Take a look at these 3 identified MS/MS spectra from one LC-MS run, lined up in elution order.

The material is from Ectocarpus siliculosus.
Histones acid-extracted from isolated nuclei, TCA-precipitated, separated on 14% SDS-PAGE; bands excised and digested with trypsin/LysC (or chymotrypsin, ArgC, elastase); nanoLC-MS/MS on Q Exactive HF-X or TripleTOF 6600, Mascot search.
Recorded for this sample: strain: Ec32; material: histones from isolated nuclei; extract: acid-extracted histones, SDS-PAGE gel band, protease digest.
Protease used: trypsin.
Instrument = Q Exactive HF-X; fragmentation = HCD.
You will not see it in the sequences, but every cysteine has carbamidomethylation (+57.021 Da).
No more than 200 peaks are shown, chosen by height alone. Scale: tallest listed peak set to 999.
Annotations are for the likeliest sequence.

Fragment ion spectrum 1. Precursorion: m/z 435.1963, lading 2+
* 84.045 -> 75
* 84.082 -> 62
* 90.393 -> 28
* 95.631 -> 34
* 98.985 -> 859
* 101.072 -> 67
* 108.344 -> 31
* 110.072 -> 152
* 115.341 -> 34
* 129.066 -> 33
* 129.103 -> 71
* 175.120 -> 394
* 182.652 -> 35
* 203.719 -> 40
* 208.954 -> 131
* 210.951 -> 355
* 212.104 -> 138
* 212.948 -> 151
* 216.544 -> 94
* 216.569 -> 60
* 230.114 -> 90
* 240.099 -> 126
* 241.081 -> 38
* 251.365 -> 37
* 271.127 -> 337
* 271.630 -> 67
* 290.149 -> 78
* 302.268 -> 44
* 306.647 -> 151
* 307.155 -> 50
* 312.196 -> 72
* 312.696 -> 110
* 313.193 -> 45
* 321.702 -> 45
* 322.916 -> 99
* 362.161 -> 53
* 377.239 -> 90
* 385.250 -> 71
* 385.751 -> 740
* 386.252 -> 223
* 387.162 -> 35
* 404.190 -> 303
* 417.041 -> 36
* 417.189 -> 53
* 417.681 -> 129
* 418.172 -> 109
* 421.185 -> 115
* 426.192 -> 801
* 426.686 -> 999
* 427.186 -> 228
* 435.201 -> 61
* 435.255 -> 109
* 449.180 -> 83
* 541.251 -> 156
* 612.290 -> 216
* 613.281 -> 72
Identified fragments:
* 175.120 = y1 +R
* 290.149 = y2 +D
* 404.190 = y3 +N
* 541.251 = y4 +H
* 271.127 = y4++
* 612.290 = y5 +A
* 306.647 = y5++
* 387.162 = y3-NH3
* 362.161 = y6-H2O++
* 240.099 = b2-H2O
* 241.081 = b2-NH3
* 449.180 = b4-NH3
* 101.072 = a1
* 230.114 = a2
* 426.192 = prec-H2O++
* 426.686 = prec-NH3++
* 435.201 = prec++
* 84.045 = immonium E-H2O
* 110.072 = immonium H
* 271.630 = y4++ 13C
* 427.186 = prec-NH3++ 13C
Best match: QEAHNDR
ID confidence: 99%
Runners-up: -
Elemental formula: C33H52N14O14
Calculated monoisotopic mass: 868.3787 Da
Error: -0.8 ppm
Intensity explained: 51%
Cleavages seen: 5 of 6
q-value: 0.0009
Protein's organism: Ectocarpus siliculosus

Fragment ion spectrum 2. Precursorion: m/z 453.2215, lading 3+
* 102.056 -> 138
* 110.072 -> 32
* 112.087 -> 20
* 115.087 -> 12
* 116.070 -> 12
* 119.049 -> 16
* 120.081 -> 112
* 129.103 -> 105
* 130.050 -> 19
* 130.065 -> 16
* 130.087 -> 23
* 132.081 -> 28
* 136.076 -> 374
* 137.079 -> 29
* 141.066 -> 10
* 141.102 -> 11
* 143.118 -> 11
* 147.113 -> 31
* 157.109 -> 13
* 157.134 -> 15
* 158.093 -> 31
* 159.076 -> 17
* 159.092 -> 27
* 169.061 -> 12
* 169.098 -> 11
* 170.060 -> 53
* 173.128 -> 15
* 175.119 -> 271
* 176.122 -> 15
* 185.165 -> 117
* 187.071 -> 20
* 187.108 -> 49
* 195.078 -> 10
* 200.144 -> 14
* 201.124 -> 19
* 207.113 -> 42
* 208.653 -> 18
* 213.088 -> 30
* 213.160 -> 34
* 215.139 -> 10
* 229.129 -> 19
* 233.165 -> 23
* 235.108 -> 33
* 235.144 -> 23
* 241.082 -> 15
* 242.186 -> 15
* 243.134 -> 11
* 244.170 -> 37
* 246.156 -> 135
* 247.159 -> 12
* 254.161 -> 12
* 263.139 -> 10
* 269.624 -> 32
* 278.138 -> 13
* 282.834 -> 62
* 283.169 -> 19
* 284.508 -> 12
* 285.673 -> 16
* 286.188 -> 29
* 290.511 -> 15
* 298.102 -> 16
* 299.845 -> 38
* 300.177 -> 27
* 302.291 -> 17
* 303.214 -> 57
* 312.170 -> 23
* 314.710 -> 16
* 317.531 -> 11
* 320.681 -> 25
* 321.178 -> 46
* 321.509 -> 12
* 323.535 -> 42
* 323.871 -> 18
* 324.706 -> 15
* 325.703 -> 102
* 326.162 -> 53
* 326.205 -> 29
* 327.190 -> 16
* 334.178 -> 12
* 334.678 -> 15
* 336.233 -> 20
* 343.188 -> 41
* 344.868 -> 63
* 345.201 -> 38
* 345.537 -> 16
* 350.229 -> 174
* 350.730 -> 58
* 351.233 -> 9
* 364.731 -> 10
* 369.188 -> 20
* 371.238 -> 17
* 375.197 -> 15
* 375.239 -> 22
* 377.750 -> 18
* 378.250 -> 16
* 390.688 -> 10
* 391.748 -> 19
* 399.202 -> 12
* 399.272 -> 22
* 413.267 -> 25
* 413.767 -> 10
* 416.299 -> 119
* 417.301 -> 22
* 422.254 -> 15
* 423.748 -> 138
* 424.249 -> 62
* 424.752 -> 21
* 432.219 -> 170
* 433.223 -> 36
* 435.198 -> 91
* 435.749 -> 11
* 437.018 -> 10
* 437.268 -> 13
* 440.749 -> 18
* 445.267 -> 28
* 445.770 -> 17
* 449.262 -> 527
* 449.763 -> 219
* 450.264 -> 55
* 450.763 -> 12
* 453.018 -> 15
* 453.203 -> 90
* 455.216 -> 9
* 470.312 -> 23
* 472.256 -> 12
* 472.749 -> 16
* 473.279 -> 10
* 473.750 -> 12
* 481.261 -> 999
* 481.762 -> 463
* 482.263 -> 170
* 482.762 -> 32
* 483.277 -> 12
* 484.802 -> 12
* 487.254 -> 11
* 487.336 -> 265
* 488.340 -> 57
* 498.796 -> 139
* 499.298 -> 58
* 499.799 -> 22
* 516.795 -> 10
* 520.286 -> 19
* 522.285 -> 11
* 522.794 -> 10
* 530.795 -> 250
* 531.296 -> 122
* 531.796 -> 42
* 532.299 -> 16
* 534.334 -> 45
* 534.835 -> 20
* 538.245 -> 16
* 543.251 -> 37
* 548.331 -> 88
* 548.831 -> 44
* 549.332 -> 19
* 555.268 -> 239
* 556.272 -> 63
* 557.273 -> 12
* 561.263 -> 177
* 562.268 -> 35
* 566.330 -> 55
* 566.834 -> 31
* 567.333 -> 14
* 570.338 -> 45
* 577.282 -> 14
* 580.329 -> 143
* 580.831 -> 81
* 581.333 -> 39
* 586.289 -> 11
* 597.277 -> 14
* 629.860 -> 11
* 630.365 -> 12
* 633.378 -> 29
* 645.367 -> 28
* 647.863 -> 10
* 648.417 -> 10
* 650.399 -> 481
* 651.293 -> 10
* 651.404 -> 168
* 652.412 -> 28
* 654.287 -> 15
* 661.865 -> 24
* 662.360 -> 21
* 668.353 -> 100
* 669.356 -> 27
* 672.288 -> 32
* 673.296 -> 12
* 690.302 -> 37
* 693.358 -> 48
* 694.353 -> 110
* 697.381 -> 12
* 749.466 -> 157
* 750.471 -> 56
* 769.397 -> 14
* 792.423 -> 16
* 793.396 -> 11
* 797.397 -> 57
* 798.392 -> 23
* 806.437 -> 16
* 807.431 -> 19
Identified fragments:
* 175.119 = y1 +R
* 246.156 = y2 +A
* 375.197 = y3 +E
* 432.219 = y4 +G
* 561.263 = y5 +E
* 690.302 = y6 +E
* 586.289 = y10++
* 343.188 = b2 +WR
* 555.268 = b4 +PD
* 278.138 = b4++
* 668.353 = b5 +L
* 334.678 = b5++
* 797.397 = b6 +E
* 399.202 = b6++
* 157.109 = y1-H2O
* 158.093 = y1-NH3
* 229.129 = y2-NH3
* 543.251 = y5-H2O
* 672.288 = y6-H2O
* 577.282 = y10-H2O++
* 326.162 = b2-NH3
* 538.245 = b4-NH3
* 269.624 = b4-NH3++
* 390.688 = b6-NH3++
* 769.397 = a6
* 102.056 = immonium E
* 112.087 = immonium R-NH3
* 159.092 = immonium W
* 176.122 = y1 13C
* 247.159 = y2 13C
* 433.223 = y4 13C
* 556.272 = b4 13C
* 557.273 = b4 13C2
* 562.268 = y5 13C
* 669.356 = b5 13C
* 673.296 = y6-H2O 13C
Best match: WRPDLEEGEAR
ID confidence: 99%
Runners-up: -
Elemental formula: C58H88N18O20
Calculated monoisotopic mass: 1356.6422 Da
Error: +0.3 ppm
Intensity explained: 18%
Cleavages seen: 9 of 10
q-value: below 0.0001
Protein's organism: Ectocarpus siliculosus

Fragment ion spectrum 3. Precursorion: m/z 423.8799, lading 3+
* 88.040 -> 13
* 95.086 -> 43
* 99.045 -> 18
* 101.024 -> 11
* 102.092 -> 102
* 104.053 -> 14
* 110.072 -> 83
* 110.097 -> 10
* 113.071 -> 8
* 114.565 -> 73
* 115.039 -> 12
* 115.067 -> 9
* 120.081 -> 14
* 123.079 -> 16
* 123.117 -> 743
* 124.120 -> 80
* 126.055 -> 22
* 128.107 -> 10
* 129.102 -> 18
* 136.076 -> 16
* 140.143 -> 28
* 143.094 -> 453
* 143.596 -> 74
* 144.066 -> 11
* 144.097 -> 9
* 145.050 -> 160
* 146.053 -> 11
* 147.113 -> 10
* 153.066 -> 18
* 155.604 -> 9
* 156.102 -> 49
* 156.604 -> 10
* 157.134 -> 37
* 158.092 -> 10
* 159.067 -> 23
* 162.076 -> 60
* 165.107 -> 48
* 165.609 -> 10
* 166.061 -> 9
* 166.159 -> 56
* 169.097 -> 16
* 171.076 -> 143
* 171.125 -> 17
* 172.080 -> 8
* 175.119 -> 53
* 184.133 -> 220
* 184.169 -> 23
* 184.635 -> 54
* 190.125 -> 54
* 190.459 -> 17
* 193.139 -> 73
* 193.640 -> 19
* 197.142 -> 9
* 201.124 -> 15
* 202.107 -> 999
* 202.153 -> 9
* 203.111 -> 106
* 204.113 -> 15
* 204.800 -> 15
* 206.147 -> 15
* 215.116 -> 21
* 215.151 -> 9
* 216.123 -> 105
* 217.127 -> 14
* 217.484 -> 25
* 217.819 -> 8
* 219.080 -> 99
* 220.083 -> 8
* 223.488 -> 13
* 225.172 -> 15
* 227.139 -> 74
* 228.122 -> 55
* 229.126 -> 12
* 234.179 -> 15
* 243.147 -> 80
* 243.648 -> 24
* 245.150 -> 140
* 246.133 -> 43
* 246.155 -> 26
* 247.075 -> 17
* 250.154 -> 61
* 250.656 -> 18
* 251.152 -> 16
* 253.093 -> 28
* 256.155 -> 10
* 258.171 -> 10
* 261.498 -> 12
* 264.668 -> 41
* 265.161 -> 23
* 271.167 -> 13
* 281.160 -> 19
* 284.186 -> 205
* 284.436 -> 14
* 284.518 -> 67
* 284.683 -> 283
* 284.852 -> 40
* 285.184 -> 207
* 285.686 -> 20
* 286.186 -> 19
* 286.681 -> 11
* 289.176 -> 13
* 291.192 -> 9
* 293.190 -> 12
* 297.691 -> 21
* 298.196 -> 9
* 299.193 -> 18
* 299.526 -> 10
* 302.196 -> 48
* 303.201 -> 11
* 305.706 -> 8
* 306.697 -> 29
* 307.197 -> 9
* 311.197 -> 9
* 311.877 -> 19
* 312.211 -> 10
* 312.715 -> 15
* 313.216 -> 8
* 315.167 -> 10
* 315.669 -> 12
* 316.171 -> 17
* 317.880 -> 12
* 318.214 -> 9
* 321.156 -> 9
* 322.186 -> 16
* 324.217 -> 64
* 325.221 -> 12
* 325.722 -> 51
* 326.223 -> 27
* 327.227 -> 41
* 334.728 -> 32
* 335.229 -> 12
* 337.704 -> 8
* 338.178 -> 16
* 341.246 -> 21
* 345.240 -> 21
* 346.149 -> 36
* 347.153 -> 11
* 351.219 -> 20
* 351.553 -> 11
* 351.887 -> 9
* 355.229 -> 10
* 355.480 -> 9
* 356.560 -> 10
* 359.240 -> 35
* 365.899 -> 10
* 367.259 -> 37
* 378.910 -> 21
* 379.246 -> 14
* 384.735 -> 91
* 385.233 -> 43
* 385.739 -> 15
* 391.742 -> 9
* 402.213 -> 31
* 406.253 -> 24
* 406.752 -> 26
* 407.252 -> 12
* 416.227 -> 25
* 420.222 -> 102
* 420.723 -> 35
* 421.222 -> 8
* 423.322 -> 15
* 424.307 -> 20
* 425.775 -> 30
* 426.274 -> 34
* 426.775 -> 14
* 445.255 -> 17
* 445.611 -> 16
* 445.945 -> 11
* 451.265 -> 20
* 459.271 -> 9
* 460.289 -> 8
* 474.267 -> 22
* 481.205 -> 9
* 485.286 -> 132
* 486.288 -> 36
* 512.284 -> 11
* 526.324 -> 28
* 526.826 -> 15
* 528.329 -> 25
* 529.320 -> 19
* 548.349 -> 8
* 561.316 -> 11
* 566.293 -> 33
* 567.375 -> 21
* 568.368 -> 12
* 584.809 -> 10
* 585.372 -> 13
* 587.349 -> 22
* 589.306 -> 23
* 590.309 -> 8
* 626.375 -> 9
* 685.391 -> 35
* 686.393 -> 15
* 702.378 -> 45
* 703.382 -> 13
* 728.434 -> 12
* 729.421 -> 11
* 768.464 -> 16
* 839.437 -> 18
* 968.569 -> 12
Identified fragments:
* 175.119 = y1 +R
* 359.240 = y3 +IA
* 474.267 = y4 +D
* 587.349 = y5 +L
* 702.378 = y6 +D
* 839.437 = y7 +H
* 420.222 = y7++
* 512.284 = y9++ +AI
* 247.075 = b2 +DM
* 158.092 = y1-NH3
* 88.040 = a1
* 219.080 = a2
* 104.053 = immonium M
* 110.072 = immonium H
* 220.083 = a2 13C
* 420.723 = y7++ 13C
* 421.222 = y7++ 13C2
* 703.382 = y6 13C
Best match: DMAIHDLDIAR
ID confidence: 90%
Runners-up: -
Elemental formula: C53H88N16O18S
Calculated monoisotopic mass: 1268.6183 Da
Error: -0.4 ppm
Intensity explained: 7%
Cleavages seen: 7 of 10
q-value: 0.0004
Protein's organism: Ectocarpus siliculosus